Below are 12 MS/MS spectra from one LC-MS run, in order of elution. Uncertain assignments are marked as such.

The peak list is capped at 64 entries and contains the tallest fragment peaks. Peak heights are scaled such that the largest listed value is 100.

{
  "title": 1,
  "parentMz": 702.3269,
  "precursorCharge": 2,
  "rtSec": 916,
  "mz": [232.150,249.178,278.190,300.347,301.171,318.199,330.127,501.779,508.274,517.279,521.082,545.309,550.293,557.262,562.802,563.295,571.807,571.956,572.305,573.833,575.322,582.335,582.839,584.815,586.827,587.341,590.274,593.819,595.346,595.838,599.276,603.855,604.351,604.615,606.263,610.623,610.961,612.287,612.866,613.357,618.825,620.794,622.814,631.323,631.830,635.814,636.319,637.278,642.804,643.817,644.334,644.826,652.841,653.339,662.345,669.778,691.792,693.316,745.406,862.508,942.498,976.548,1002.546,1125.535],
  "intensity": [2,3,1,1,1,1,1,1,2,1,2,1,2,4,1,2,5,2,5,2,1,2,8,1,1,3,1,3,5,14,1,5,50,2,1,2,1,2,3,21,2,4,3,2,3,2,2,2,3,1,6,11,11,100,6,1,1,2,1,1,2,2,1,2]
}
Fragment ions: {"prec-H3PO4²⁺": 653.339, "y5": 587.341, "y9-H3PO4": 976.548, "b10-H3PO4": 1125.535, "prec-H2O²⁺": 693.316, "b2-H3PO4": 232.150, "y10²⁺": 618.825, "y7": 745.406, "y2-NH3": 301.171, "b2": 330.127, "y2": 318.199}
Peptide: S[Phospho]R[Label:13C(6)]S[Phospho]R[Label:13C(6)]ASPATHR[Label:13C(6)]
Confidence: 70%
Runners-up: S[Phospho]R[Label:13C(6)]SR[Label:13C(6)]AS[Phospho]PATHR[Label:13C(6)], 10%; anything else, 20%
Localization is not certain.

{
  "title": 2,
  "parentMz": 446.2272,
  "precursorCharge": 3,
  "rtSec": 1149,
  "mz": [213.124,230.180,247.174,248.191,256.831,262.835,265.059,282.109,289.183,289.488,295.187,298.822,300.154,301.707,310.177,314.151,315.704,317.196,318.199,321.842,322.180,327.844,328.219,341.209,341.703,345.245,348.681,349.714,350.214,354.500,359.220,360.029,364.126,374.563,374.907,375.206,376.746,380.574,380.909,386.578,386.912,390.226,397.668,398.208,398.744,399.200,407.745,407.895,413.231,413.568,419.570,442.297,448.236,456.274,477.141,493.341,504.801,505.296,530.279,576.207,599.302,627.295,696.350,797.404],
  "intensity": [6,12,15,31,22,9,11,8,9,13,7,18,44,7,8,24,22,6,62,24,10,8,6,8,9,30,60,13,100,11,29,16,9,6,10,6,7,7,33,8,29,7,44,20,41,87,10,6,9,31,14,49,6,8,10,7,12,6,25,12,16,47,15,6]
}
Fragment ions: {"b6-H3PO4²⁺": 399.200, "y4": 442.297, "prec-H3PO4³⁺": 413.568, "y2": 248.191, "y3": 345.245, "b5-H3PO4²⁺": 315.704, "b4-H3PO4²⁺": 247.174, "y2-H2O": 230.180, "b4-H3PO4": 493.341, "b6-H3PO4": 797.404, "y3-NH3": 328.219}
Peptide: R[Label:13C(6)]R[Label:13C(6)]VS[Phospho]HS[Phospho]PPPK[Label:2H(4)]
Confidence: 99%
Mods: a heavy SILAC label on R1, a heavy SILAC label on R2, phosphorylation on S4, phosphorylation on S6 and a SILAC label on K10
Organism: Homo sapiens
Residues whose order the peaks leave open: R1-S6, P9-K10

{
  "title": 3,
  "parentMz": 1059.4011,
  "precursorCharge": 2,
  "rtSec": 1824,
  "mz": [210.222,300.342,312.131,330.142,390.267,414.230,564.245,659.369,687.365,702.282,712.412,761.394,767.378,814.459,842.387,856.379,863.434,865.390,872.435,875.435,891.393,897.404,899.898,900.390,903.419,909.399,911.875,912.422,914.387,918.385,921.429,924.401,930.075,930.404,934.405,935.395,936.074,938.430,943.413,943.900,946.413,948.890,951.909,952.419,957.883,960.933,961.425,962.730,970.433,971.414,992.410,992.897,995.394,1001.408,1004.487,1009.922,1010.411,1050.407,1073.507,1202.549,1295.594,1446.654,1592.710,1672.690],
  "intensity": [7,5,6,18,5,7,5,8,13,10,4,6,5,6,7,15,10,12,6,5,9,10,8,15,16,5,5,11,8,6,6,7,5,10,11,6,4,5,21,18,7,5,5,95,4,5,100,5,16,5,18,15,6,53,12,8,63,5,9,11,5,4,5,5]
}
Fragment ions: {"prec-H3PO4²⁺": 1010.411, "y3": 330.142, "b7": 687.365, "b10": 1004.487, "b12-H3PO4": 1202.549, "b11-H3PO4": 1073.507, "b17-H3PO4²⁺": 914.387, "a7": 659.369, "b4": 414.230, "y3-H2O": 312.131, "b9": 875.435, "prec-H2O²⁺": 1050.407, "y5": 564.245, "b18-H3PO4²⁺": 957.883}
Peptide: R[Label:13C(6)]GGHSSVSTES[Phospho]ESS[Phospho]SFHSS
Confidence: 45%
Runners-up: R[Label:13C(6)]GGHSSVSTES[Phospho]ES[Phospho]SSFHSS, 30%; R[Label:13C(6)]GGHSSVSTESES[Phospho]S[Phospho]SFHSS, 15%
Localization is not certain.
Organism: Homo sapiens

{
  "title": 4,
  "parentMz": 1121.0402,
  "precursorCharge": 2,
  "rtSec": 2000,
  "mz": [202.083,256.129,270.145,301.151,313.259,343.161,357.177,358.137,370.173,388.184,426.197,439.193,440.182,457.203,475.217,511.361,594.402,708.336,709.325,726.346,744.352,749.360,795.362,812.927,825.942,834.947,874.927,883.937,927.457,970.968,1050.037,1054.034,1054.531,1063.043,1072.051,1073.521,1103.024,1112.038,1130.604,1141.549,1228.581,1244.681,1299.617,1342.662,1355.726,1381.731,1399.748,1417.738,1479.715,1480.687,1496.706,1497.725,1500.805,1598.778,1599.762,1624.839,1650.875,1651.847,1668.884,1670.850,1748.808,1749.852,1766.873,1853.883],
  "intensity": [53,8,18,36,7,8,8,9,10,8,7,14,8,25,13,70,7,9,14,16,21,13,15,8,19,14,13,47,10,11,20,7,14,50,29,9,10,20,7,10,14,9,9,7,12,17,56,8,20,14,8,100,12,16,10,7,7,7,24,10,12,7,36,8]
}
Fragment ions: {"y14": 1497.725, "y4": 511.361, "y14-H3PO4": 1399.748, "b2": 202.083, "y17²⁺": 883.937, "y17": 1766.873, "b3": 301.151, "prec-H3PO4²⁺": 1072.051, "b5-H2O": 457.203, "y17-H3PO4": 1668.884, "b8": 744.352, "prec-H2O²⁺": 1112.038, "y14-H2O": 1479.715, "int. PAT": 270.145, "y15": 1598.778, "b8-H2O": 726.346, "y11": 1228.581, "y9": 1054.531, "y17-H3PO4²⁺": 834.947, "y14-NH3": 1480.687, "b5": 475.217, "y17-H2O²⁺": 874.927, "y14²⁺": 749.360, "y15-H3PO4": 1500.805, "y19²⁺": 970.968, "y18²⁺": 927.457, "b4-H2O": 370.173, "y10": 1141.549, "y12": 1299.617, "b4": 388.184, "y18": 1853.883, "int. SSPA": 343.161, "int. SPAT": 357.177, "int. SPA": 256.129, "y5-H3PO4": 594.402, "y2": 313.259, "y11-H3PO4": 1130.604, "y17-NH3": 1749.852}
Peptide: SNVSSPATPTASSSSSTT[Phospho]PTR[Label:13C(6)]K[Label:2H(4)]
Confidence: 90%
Mods: phosphorylation on T18, a heavy SILAC label on R21 and a SILAC label on K22
Organism: Homo sapiens
Residues whose order the peaks leave open: S1-N2, P6-A7, P9-T10, S14-T18, P19-T20, R21-K22

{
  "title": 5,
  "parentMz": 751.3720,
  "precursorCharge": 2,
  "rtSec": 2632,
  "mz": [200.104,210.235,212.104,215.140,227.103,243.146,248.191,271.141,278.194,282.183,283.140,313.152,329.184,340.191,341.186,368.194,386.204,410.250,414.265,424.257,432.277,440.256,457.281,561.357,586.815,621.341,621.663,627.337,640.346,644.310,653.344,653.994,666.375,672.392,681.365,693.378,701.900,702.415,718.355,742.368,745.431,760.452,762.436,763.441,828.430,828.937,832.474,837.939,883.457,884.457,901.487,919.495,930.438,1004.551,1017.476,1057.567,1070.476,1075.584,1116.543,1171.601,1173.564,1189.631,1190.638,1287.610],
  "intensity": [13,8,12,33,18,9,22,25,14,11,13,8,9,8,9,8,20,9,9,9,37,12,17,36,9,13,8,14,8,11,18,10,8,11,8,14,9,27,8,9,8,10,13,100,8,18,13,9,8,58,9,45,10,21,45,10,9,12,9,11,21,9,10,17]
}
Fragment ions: {"y7": 763.441, "y9-H3PO4": 919.495, "y9": 1017.476, "y4": 432.277, "b2": 215.140, "int. NGV": 271.141, "y2": 248.191, "y11": 1173.564, "b4": 386.204, "y12": 1287.610, "y11-H3PO4": 1075.584, "y12²⁺": 644.310, "y12-H3PO4 M+1": 1190.638, "y8": 930.438, "b10": 1070.476, "y4-H2O": 414.265, "y12-H3PO4": 1189.631, "prec-H2O²⁺": 742.368, "b3": 329.184, "y10": 1116.543, "b4-H2O": 368.194, "y7-H2O": 745.431}
Peptide: TLNGVSS[Phospho]PPHPSPK[Label:2H(4)]
Confidence: 99%
Mods: phosphorylation on S7 and a SILAC label on K14
Organism: Homo sapiens
Residues whose order the peaks leave open: T1-L2, P8-H10, P11-S12, P13-K14

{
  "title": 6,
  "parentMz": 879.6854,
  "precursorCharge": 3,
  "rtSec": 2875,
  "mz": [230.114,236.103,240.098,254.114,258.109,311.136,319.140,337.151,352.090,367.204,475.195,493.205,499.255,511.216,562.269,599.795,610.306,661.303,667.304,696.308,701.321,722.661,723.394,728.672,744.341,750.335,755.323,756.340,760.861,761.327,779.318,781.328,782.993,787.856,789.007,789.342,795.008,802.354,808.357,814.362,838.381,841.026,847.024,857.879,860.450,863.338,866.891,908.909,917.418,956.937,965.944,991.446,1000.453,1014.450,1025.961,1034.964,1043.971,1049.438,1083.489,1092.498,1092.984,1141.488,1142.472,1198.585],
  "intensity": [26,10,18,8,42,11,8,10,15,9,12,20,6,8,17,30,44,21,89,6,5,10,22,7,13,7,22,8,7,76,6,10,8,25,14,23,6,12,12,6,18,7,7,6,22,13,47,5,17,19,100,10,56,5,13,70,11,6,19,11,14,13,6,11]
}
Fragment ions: {"y19²⁺": 965.944, "y22³⁺": 761.327, "y20-H3PO4²⁺": 1000.453, "y17²⁺": 866.891, "y5": 610.306, "b3-H3PO4": 258.109, "y11²⁺": 599.795, "y15²⁺": 787.856, "y7": 860.450, "y6": 723.394, "y19-H2O²⁺": 956.937, "y16²⁺": 838.381, "y18²⁺": 917.418, "int. PSS[Phospho]": 352.090, "y14²⁺": 744.341, "y22²⁺": 1141.488, "y11": 1198.585, "y22-H3PO4²⁺": 1092.498, "y21-H3PO4²⁺": 1043.971, "y3": 367.204, "prec-H3PO4³⁺": 847.024, "y20²⁺": 1049.438, "y17-H2O²⁺": 857.879, "y23³⁺": 795.008, "y8²⁺": 499.255, "y18-NH3²⁺": 908.909}
Peptide: S[Phospho]STPSS[Phospho]PTGTSSSDSGGHHIGWGER[Label:13C(6)]
Confidence: 40%
Runners-up: SST[Phospho]PSS[Phospho]PTGTSSSDSGGHHIGWGER[Label:13C(6)], 30%; SS[Phospho]TPSS[Phospho]PTGTSSSDSGGHHIGWGER[Label:13C(6)], 25%
Localization is not certain.
Organism: Homo sapiens

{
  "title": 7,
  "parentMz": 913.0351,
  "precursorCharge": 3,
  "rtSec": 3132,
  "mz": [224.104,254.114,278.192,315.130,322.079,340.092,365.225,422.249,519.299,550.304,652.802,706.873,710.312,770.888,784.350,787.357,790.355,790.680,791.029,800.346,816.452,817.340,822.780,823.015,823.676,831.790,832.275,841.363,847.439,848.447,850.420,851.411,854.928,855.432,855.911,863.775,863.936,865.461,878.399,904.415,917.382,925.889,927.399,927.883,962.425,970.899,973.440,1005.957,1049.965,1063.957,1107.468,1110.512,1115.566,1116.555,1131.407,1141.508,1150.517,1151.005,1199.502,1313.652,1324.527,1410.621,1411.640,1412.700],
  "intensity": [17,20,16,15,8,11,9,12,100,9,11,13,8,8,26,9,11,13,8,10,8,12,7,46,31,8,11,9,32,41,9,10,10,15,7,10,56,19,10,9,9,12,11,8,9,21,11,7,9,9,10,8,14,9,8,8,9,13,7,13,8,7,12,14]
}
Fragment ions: {"y5": 519.299, "y18²⁺": 970.899, "y4": 422.249, "y12²⁺": 652.802, "y9": 973.440, "y17²⁺": 927.399, "b3": 340.092, "y17-H3PO4²⁺": 878.399, "y21²⁺": 1107.468, "y3": 365.225, "y20²⁺": 1063.957, "y7": 787.357, "y23-H3PO4²⁺": 1150.517, "y15²⁺": 841.363, "y10": 1110.512, "b3-H2O": 322.079, "y25-H2O²⁺": 1324.527, "y13²⁺": 710.312, "y23²⁺": 1199.502}
Peptide: ATS[Phospho]PSSSVSGDFDDGHHSVS[Phospho]TPGPSR[Label:13C(6)]
Confidence: 35%
Runners-up: ATS[Phospho]PSSSVSGDFDDGHHSVST[Phospho]PGPSR[Label:13C(6)], 30%; ATS[Phospho]PSSSVSGDFDDGHHS[Phospho]VSTPGPSR[Label:13C(6)], 20%
Localization is not certain.
Organism: Homo sapiens

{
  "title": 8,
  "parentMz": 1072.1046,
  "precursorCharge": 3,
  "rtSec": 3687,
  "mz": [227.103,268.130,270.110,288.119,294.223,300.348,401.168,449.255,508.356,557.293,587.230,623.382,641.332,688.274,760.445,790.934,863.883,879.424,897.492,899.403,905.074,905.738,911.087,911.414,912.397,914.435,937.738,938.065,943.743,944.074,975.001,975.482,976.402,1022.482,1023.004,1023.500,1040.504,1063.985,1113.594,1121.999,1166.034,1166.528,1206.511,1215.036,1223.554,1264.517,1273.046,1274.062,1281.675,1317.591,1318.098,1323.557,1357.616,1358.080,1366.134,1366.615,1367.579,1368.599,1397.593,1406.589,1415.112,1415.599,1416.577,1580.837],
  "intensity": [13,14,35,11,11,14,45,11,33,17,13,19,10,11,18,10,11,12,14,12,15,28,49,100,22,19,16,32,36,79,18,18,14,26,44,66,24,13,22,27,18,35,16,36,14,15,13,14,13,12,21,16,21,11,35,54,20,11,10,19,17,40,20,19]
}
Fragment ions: {"int. PSTD": 401.168, "y21-H3PO4²⁺": 1215.036, "b3-H2O": 270.110, "y4": 508.356, "y19-H3PO4²⁺": 1121.999, "y5": 623.382, "y6": 760.445, "y25-H3PO4²⁺": 1415.112, "y9²⁺": 557.293, "y25³⁺": 976.402, "int. PSTDGE": 587.230, "y11-H3PO4": 1281.675, "y7²⁺": 449.255, "y2": 294.223, "b7": 688.274, "b3": 288.119, "y11-H3PO4²⁺": 641.332}
Peptide: GTEPSTDGETSEAES[Phospho]NYS[Phospho]VSEHHDTILR[Label:13C(6)]
Confidence: 40%
Runners-up: GTEPSTDGETS[Phospho]EAESNYS[Phospho]VSEHHDTILR[Label:13C(6)], 25%; GTEPSTDGET[Phospho]SEAESNYS[Phospho]VSEHHDTILR[Label:13C(6)], 15%; anything else, 20%
Localization is not certain.

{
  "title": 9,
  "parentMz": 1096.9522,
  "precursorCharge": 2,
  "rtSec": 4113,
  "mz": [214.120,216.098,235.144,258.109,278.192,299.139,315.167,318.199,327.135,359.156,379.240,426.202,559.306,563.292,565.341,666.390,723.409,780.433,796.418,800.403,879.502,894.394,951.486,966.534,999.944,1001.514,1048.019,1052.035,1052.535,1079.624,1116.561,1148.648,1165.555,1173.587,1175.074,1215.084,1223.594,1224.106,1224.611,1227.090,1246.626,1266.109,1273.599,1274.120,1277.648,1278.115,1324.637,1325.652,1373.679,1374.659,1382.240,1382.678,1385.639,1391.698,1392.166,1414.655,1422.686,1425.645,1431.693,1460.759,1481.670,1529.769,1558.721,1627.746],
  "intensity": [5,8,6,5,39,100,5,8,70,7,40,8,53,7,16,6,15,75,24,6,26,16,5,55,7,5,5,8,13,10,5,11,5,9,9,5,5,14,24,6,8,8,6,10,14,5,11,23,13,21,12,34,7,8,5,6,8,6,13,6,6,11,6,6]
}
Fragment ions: {"y8": 780.433, "y10": 966.534, "y3": 379.240, "y2": 278.192, "y9": 879.502, "y5": 565.341, "y7": 723.409, "y12-H3PO4": 1148.648, "y11": 1079.624, "int. GGT": 216.098, "y12": 1246.626, "b4-H2O": 359.156, "y15-H3PO4": 1558.721, "y6": 666.390, "int. VGG": 214.120, "int. VGGT": 315.167, "b3-H2O": 258.109}
Peptide: TSSTC[Carbamidomethyl]S[Phospho]NES[Phospho]LSVGGTSVTPR[Label:13C(6)]
Confidence: 60%
Runners-up: TSS[Phospho]TC[Carbamidomethyl]SNES[Phospho]LSVGGTSVTPR[Label:13C(6)], 10%; TS[Phospho]STC[Carbamidomethyl]SNES[Phospho]LSVGGTSVTPR[Label:13C(6)], 10%; TSST[Phospho]C[Carbamidomethyl]SNES[Phospho]LSVGGTSVTPR[Label:13C(6)], 5%
Localization is not certain.
Organism: Homo sapiens

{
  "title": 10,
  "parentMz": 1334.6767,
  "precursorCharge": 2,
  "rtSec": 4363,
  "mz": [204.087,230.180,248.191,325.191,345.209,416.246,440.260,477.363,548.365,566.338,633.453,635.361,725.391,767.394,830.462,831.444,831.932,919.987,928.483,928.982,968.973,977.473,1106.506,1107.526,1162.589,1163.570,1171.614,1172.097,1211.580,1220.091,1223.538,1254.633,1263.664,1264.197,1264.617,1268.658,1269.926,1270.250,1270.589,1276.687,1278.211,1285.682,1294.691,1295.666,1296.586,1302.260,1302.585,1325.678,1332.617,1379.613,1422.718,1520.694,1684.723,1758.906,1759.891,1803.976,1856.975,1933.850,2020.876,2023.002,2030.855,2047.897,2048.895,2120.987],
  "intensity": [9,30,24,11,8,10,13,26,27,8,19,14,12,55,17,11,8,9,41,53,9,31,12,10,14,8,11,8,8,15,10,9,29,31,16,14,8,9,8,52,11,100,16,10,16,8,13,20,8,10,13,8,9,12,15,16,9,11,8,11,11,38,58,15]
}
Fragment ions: {"prec-H3PO4²⁺": 1285.682, "y7": 767.394, "b2": 230.180, "b5": 548.365, "prec-H2O²⁺": 1325.678, "b16-H3PO4": 1803.976, "y21²⁺": 1220.091, "y18": 2120.987, "y20²⁺": 1162.589, "y4": 440.260, "y13-H3PO4": 1422.718, "y18-H3PO4": 2023.002, "b4": 416.246, "y21-NH3²⁺": 1211.580, "y13": 1520.694, "b3": 345.209}
Peptide: K[Label:2H(4)]PDAK[Label:2H(4)]PENFITQIETT[Phospho]PTETASR[Label:13C(6)]
Confidence: 65%
Runners-up: K[Label:2H(4)]PDAK[Label:2H(4)]PENFIT[Phospho]QIETTPTETASR[Label:13C(6)], 10%; K[Label:2H(4)]PDAK[Label:2H(4)]PENFITQIET[Phospho]TPTETASR[Label:13C(6)], 10%; anything else, 15%
Localization is not certain.
Organism: Homo sapiens

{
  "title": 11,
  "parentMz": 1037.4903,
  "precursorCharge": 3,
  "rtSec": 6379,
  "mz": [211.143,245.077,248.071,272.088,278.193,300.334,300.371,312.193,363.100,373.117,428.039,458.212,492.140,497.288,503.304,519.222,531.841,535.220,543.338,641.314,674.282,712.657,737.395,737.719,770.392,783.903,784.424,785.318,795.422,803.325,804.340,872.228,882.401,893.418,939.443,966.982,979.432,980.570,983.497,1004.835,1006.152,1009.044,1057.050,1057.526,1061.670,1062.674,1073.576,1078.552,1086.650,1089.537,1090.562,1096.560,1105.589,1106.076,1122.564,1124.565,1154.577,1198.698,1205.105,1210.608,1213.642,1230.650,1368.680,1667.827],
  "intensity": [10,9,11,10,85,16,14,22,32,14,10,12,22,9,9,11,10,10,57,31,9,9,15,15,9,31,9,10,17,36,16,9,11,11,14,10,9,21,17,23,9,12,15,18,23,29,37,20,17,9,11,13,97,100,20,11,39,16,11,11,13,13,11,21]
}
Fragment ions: {"y20-H3PO4²⁺": 1105.589, "y2": 278.193, "y5-H3PO4": 543.338, "y20²⁺": 1154.577, "b7": 803.325, "b3": 363.100, "y5": 641.314, "prec-H3PO4³⁺": 1004.835, "int. PLT": 312.193, "b4": 492.140, "y18²⁺": 1057.526, "y7-H3PO4": 795.422, "y19-H3PO4²⁺": 1057.050, "y21²⁺": 1205.105, "y7": 893.418, "b2": 248.071, "b7-H2O": 785.318, "int. DE": 245.077, "b9-H2O": 979.432}
Peptide: SC[Carbamidomethyl]DEPLTPPPHSPTSM[Oxidation]LQLIHDPVS[Phospho]PR[Label:13C(6)]
Confidence: 90%
Mods: carbamidomethylation on C2, oxidation on M16, phosphorylation on S25 and a heavy SILAC label on R27
Organism: Homo sapiens
Residues whose order the peaks leave open: S1-C2, P5-L6, P10-I20, H21-D22, P23-S25, P26-R27

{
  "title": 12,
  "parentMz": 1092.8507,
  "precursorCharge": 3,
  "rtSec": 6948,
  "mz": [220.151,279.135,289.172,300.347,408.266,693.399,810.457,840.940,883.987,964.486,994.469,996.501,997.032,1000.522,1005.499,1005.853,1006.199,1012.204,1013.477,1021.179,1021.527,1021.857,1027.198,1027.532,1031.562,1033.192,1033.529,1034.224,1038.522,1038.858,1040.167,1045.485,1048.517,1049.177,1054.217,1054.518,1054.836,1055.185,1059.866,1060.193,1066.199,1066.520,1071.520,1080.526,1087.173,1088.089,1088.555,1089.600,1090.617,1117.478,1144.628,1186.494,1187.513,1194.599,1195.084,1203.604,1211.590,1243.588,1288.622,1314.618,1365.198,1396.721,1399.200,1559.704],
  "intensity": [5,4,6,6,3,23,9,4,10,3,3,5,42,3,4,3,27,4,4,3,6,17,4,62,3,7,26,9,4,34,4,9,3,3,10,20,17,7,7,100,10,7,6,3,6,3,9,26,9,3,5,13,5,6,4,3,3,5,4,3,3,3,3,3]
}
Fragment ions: {"prec-H3PO4³⁺": 1060.193, "y19²⁺": 997.032, "y11": 1089.600, "y7": 693.399, "b10-H3PO4": 1186.494, "y17²⁺": 883.987, "y16²⁺": 810.457, "b18-H3PO4²⁺": 1045.485, "b3-H3PO4": 289.172, "prec-NH3³⁺": 1087.173, "y20-H2O²⁺": 1071.520, "b2": 220.151, "b22-H3PO4²⁺": 1243.588, "y22-H3PO4²⁺": 1144.628, "y4": 408.266, "b9": 1117.478, "y26-H3PO4²⁺": 1396.721, "y21-H3PO4²⁺": 1088.089, "y20-H3PO4²⁺": 1031.562, "y20²⁺": 1080.526}
Peptide: R[Label:13C(6)]GS[Phospho]M[Oxidation]NNELLS[Phospho]PEFGPVR[Label:13C(6)]DPLADGVEGLGR[Label:13C(6)]
Confidence: 90%
Mods: a heavy SILAC label on R1, phosphorylation on S3, oxidation on M4, phosphorylation on S10, a heavy SILAC label on R17 and a heavy SILAC label on R29
Organism: Homo sapiens
Residues whose order the peaks leave open: R1-G2, S3-L9, P11-E12, G14-D18, P19-D22, G23-E25, G26-R29

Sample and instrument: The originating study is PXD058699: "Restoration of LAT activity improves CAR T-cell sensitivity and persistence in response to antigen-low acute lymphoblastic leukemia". Sample origin: Homo sapiens. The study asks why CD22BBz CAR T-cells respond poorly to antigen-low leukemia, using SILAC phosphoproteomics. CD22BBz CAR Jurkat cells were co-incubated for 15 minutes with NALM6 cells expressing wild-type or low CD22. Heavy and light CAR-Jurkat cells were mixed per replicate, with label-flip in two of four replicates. Experimental condition: strain: Jurkat (CD22BBz CAR clone) co-incubated with NALM6; material: cells; time: 15 min co-incubation; extract: phosphopeptides (TiO2 and Fe-NTA enrichment); fraction: high pH fraction 11. Proteins were cut into peptides with trypsin. Setup: Q Exactive HF-X, HCD.